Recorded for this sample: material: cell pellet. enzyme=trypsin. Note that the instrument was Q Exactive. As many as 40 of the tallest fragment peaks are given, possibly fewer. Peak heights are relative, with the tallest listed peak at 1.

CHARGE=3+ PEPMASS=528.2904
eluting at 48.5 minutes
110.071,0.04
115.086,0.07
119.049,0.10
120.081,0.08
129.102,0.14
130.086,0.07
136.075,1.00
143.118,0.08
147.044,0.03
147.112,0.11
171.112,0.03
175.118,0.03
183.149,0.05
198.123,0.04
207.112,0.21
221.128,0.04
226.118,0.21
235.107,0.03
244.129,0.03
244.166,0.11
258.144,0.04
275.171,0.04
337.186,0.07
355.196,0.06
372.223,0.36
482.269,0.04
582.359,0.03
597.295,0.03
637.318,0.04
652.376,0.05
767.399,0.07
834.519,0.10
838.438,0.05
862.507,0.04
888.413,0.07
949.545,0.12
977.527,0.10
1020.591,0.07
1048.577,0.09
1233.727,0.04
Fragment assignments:
147.112	y1+
275.171	y2+
372.223	y3+
582.359	y5+
1233.727	y11+
235.107	b2+
888.413	b8+
129.102	y1-H2O+
130.086	y1-NH3+
258.144	y2-NH3+
355.196	y3-NH3+
207.112	a2+
143.118	internal GL-CO
171.112	internal GL
198.123	internal PQ-CO
226.118	internal PQ
482.269	internal DIRP
136.075	imm. Y
First choice: YADIRPDGLPLPQK
Confidence: 99%
PTMs: none
Elemental formula: C72H115N19O21
Precursor error: -1.3 ppm
Explained intensity: 65%
Cleavages seen: 7 of 13
From protein: DUF4015 domain-containing protein (HMPREF9195_00373, A0AA87NNQ7)
Residues: 661-674
Neutral mass: 1581.849 Da
Residues the ladder does not order: Y1-A2, I4-G8, P10-L11